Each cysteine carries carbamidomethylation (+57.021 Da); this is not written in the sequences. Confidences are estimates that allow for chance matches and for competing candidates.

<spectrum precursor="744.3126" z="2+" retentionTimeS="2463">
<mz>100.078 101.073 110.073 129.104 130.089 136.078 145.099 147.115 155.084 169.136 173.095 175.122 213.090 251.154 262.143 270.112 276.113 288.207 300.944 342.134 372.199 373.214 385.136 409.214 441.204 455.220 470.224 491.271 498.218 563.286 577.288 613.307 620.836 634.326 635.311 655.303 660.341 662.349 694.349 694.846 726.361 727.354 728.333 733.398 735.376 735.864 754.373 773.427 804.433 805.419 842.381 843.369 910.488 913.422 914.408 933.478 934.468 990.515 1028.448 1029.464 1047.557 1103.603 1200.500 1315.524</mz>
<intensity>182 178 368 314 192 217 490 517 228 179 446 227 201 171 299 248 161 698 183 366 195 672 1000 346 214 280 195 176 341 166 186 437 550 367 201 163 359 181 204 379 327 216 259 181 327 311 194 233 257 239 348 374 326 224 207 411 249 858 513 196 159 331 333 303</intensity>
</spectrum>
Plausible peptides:
* ATDGDN[+0.9840]ANDGFFDK (confidence 55%)
* ATDGDNAN[+0.9840]DGFFDK (confidence 45%)
The peaks do not settle the modification site.
Protein: Chaperone protein DnaJ (dnaJ, A0A1D2LEQ7); Protein positions: 294-307; Taxon: Brochothrix thermosphacta; Precursor neutral mass: 1486.611 Da
Peak labels under the best match: 129.104 [y1-18], 130.089 [y1-17], 145.099 [a2], 147.115 [y1], 155.084 [b2-18], 173.095 [b2], 262.143 [y2], 270.112 [b3-18], 409.214 [y3], 613.307 [y5], 728.333 [y6], 842.381 [y7], 913.422 [y8], 1028.448 [y9], 1200.500 [y11], 1315.524 [y12]

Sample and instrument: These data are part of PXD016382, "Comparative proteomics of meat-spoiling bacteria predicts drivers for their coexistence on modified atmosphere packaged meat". Experimental condition: material: bacterial cells; medium: meat simulation medium; time: exponential growth phase. Digest: trypsin. Fragmentation by HCD; spectra measured on Q Exactive HF-X.